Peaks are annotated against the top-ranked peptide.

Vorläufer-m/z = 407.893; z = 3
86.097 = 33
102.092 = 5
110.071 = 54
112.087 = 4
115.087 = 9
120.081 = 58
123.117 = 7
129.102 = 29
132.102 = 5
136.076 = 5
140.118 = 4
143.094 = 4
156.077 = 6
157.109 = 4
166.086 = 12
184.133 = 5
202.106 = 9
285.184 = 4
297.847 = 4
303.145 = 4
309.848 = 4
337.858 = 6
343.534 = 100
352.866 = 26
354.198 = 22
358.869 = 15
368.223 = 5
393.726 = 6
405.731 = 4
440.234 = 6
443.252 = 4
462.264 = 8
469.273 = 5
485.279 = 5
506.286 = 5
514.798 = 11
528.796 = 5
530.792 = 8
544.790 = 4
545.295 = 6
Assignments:
  110.071 immonium H
  112.087 immonium R-NH3
  120.081 immonium F
  157.109 b2++
  166.086 y1
  303.145 y2
  368.223 b5++
  443.252 b3-NH3
  528.796 b8++
First choice: RRFFKSPHF
Estimated probability: 0.99
Elemental formula: C59H84N18O11; Monoisotopic mass: 1220.6567 Da

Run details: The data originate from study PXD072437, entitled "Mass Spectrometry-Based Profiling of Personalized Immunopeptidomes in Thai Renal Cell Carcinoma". The sample originates from Homo sapiens. The sample: material: kidney tumour tissue; clinical group: renal cell carcinoma; extract: HLA class I immunopeptides (W6/32 immunoprecipitation); fraction: 3. Enzyme field: none; sample not digested. For these measurements the instrument was Q Exactive HF.